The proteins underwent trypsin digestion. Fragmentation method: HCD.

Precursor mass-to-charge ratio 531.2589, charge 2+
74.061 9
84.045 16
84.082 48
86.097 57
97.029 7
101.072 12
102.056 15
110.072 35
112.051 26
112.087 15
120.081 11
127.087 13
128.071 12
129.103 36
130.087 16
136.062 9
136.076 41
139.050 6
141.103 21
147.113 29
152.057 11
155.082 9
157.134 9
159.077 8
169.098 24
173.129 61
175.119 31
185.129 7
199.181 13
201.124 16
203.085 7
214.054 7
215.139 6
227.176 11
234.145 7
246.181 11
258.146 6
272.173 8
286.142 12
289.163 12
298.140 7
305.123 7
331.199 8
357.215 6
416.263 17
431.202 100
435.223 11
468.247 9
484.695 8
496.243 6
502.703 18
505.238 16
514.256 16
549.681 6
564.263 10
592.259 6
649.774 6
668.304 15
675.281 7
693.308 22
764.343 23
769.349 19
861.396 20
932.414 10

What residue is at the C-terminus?
Lysine, symbol K.

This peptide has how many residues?
Number of residues: 11.

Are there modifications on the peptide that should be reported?
No, there is none to report.

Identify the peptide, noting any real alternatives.
SLPAEEGSSGK (almost certain)

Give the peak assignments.
84.045 [immonium E-H2O]; 84.082 [immonium K-NH3]; 86.097 [immonium L/I]; 102.056 [immonium E]; 129.103 [y1-H2O]; 130.087 [y1-NH3]; 147.113 [y1]; 173.129 [a2]; 201.124 [b2]; 298.140 [internal PAE]; 431.202 [y9^2]; 435.223 [y5]; 564.263 [y6]; 693.308 [y7]; 764.343 [y8]; 861.396 [y9]

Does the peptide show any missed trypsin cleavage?
None.

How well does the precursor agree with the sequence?
Calculation gives m/z 531.2591, hence an error of -0.4 ppm.

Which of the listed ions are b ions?
b2.